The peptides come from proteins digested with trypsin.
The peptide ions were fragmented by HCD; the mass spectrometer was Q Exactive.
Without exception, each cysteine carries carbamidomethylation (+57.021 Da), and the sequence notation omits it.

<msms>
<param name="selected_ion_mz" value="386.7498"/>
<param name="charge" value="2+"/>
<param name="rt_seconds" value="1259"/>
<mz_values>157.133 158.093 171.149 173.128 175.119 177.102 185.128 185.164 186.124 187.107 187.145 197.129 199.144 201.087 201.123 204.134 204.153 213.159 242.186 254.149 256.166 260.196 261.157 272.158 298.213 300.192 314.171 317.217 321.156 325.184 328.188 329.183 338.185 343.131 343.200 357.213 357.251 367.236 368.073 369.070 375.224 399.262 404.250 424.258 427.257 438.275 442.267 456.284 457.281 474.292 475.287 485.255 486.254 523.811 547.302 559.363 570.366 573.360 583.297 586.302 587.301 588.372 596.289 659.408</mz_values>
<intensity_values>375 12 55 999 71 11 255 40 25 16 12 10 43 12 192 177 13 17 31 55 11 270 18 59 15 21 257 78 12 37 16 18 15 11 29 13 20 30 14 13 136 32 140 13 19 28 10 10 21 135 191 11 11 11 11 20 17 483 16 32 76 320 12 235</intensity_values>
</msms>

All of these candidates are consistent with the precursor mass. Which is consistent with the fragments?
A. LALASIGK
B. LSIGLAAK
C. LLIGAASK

Answer: A (LALASIGK). Number of matched b and y ions: 9 for A, 2 for B and 1 for C.

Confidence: secure, 99%
Annotation: a2 at 157.133 | y6 at 588.372 | b2 at 185.128 | y7 at 659.408 | y5 at 475.287 | y2 at 204.134 | y4 at 404.250 | y3 at 317.217 | int. LAS at 272.158 | int. LAS-H2O at 254.149 | int. ALAS at 343.200 | b5-H2O at 438.275 | y2-H2O at 186.124 | y5-H2O at 457.281 | y3-NH3 at 300.192 | int. ASIG at 329.183 | y6-H2O at 570.366 | y2-NH3 at 187.107 | b3 at 298.213 | int. ALA at 256.166 | b5 at 456.284